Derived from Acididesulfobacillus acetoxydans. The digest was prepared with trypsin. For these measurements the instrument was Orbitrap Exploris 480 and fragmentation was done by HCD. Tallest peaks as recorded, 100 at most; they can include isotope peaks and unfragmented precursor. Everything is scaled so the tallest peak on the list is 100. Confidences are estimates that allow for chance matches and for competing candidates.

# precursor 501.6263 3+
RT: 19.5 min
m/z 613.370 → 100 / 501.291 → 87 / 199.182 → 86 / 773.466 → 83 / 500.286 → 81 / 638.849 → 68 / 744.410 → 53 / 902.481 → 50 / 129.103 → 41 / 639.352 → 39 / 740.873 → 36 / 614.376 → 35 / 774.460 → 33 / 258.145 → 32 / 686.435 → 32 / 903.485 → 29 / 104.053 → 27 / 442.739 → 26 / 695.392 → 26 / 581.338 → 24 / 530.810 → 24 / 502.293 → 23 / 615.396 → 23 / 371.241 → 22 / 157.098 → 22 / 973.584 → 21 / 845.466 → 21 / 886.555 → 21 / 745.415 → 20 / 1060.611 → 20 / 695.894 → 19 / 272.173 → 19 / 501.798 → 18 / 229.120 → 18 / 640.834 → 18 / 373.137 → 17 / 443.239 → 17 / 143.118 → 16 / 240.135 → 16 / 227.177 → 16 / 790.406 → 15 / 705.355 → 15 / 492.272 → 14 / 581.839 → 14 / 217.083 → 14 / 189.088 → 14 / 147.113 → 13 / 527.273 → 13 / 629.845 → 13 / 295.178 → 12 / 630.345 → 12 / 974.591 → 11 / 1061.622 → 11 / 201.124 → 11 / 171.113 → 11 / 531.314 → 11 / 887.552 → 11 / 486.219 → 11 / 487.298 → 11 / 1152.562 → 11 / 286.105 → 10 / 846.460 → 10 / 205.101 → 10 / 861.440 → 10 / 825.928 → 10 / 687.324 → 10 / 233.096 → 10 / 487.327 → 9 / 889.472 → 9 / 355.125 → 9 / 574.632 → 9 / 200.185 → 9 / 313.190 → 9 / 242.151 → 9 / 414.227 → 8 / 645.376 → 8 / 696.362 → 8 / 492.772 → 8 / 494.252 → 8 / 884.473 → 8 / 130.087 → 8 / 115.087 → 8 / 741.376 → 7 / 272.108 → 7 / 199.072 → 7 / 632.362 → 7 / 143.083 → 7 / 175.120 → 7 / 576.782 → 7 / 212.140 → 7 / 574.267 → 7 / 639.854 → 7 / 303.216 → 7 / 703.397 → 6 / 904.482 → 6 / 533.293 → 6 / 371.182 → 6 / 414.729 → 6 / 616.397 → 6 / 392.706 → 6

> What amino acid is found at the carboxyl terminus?
Lysine (K).

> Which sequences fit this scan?
IIDTSSLSAQALRK
Conf.: 99%

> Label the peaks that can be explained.
199.18	a2
773.47	y7
638.85	y12^2+
129.10	y1-H2O
639.35	y12^2+ 13C
686.44	y6
695.39	y13^2+
581.34	y11^2+
530.81	y10^2+
615.40	y5
973.58	y9
886.56	y8
1060.61	y10
695.89	y13^2+ 13C
227.18	b2
581.84	y11^2+ 13C
147.11	y1
629.85	y12-H2O^2+
630.35	y12-H2O^2+ 13C
974.59	y9 13C
1061.62	y10 13C
531.31	y10^2+ 13C
887.55	y8 13C
487.30	y9^2+
200.19	a2 13C
313.19	internal QAL
130.09	y1-NH3
639.85	y12^2+ 13C2
303.22	y2
616.40	y5 13C
Probably co-isolated: VGTMIEVPR (2+), giving b2 157.10, y1 175.12, b3 258.15, y2 272.17, y3 371.24, y4 500.29, y5 613.37, y6 744.41, y8 902.48